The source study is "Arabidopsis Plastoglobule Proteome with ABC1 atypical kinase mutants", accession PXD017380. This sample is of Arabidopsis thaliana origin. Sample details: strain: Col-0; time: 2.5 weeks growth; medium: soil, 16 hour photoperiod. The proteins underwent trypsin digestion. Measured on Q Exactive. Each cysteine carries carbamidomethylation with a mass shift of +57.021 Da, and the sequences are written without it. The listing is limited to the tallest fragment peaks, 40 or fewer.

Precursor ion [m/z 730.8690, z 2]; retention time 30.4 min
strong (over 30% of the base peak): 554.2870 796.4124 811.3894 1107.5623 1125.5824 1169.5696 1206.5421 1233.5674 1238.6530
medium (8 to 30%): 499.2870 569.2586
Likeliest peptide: VKPSSPAELESLM[+15.9949]G, fairly high, 90%
Modified residues: oxidation on M13
Backbone bonds with an ion: 5 of 13
Measured neutral mass: 1459.723 Da
Specificity: one end was not made by the enzyme
Residues whose order the peaks leave open: V1-K2, P3-S5, P6-E8, L9-S11, M13-G14
Peak identities: 1233.57 (y12); 499.29 (b5); 796.41 (b8 +PAE); 1125.58 (b11 +LES); 1238.65 (b12 +L); 1169.57 (y12-64); 1107.56 (b11-18); 554.29 (b11-18^2); 569.26 (int(PSSPAE))